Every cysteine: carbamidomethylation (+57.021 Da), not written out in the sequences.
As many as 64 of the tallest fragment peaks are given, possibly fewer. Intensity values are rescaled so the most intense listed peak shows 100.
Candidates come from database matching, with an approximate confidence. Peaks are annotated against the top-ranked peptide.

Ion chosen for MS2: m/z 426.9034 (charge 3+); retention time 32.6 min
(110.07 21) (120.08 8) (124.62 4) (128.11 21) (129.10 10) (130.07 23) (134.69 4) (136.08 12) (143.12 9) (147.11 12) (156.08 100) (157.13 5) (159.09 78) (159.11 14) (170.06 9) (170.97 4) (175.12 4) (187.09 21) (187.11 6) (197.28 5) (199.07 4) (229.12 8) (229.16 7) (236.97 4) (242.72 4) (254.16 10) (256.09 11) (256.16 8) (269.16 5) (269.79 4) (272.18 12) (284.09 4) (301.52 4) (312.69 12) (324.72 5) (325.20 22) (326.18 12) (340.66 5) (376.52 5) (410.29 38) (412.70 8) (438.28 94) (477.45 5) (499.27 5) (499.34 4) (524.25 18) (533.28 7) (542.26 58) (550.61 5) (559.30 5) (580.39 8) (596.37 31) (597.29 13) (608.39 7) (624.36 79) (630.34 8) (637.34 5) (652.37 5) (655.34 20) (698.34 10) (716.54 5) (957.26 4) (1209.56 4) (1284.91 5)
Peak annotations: 156.08: y1, 269.16: y2, 326.18: y3, 542.26: y5, 655.34: y6, 254.16: b2, 325.20: b3, 438.28: b4, 624.36: b5, 312.69: b5++, 524.25: y5-H2O, 410.29: a4, 596.37: a5, 229.12: internal ID, 110.07: immonium H, 159.09: immonium W
Match: RPAIWIDTGIH, confident, 99%
Modifications: none
Molecular formula: C59H91N17O15
Matched intensity: 63%
Cleavages seen: 8 of 10
From protein: Carboxypeptidase A1 (CPA1, P15085)
Position in protein: 169-179
Protein's organism: Homo sapiens

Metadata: The sample was prepared from Homo sapiens. The fragmentation method was HCD.